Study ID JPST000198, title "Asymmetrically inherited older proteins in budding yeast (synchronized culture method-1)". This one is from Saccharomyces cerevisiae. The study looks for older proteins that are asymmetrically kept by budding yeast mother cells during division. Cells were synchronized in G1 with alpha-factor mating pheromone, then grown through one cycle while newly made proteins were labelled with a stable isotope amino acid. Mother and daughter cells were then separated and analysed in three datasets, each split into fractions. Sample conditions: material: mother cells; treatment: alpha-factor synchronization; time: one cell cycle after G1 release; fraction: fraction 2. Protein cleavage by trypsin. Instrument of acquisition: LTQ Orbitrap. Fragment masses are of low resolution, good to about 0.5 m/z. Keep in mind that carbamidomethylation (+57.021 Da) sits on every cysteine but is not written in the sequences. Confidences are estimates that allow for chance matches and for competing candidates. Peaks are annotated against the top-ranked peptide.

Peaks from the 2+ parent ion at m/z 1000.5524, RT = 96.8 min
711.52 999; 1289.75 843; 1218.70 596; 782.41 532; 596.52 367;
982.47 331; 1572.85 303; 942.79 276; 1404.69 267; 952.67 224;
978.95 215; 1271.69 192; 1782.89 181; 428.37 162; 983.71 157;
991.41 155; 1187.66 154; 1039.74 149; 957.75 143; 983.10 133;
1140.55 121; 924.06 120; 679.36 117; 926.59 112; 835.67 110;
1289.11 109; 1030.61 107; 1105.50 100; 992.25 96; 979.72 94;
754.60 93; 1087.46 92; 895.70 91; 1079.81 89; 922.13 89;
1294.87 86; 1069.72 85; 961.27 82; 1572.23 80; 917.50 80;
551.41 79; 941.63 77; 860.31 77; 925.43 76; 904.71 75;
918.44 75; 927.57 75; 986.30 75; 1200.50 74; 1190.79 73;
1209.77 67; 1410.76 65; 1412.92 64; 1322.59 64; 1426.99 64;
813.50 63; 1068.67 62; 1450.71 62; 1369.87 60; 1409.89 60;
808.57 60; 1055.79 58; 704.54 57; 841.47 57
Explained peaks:
| m/z | ion |
|---|---|
| 428.37 | y4 |
| 596.52 | y6 +PA |
| 711.52 | y7 +D |
| 782.41 | y8 +A |
| 895.70 | y9 +I |
| 952.67 | y10 +G |
| 1039.74 | y11 +S |
| 1140.55 | y12 +T |
| 860.31 | b7 |
| 1105.50 | b10 +TSG |
| 1218.70 | b11 +I |
| 1289.75 | b12 +A |
| 1404.69 | b13 +D |
| 1572.85 | b15 +PA |
| 1782.89 | b17 +PI |
| 1030.61 | b9-18 |
| 1087.46 | b10-18 |
| 1200.50 | b11-18 |
| 1271.69 | b12-18 |
| 1190.79 | a11 |
| 991.41 | parent-18^2 |
Top hit: IDYILLETSGIADPAPIAK [near certain, 99%]
Backbone bonds with an ion: 9 of 18; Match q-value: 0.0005; Protein match: Zinc-regulated GTPase metalloprotein activator 1 (ZNG1, P53729); Residues whose order the peaks leave open: I1-E7, P14-A15, P16-I17, A18-K19